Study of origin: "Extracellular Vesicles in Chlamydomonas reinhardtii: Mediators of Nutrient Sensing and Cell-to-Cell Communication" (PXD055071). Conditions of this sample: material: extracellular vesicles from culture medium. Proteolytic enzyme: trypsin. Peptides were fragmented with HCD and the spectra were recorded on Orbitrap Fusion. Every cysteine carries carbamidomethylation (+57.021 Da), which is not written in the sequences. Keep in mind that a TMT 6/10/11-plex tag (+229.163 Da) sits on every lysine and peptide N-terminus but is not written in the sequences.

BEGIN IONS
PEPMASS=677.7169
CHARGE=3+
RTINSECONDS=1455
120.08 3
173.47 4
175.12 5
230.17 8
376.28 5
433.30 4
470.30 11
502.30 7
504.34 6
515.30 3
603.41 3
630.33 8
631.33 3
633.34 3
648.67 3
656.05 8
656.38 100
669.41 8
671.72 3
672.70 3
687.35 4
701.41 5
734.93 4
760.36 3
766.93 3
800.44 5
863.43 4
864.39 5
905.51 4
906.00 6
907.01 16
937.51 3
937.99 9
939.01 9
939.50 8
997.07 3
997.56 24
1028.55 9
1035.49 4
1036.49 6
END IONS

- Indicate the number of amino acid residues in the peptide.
  Residue count: 15.

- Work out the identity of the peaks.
  175.12 is y1 | 230.17 is whole tag | 470.30 is y7-64^2 | 502.30 is y7^2 | 515.30 is b3 | 630.33 is b4 | 656.38 is precursor-64^3 | 669.41 is y11-64^2 | 671.72 is precursor-18^3 | 687.35 is b5 | 701.41 is y11^2 | 766.93 is b10^2 | 800.44 is b6 | 1028.55 is b8

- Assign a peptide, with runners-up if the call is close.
    GLDDGLLDM(+15.99)KPGGIR, very high, 99%

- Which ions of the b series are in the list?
  b3, b4, b5, b6, b8 and b10.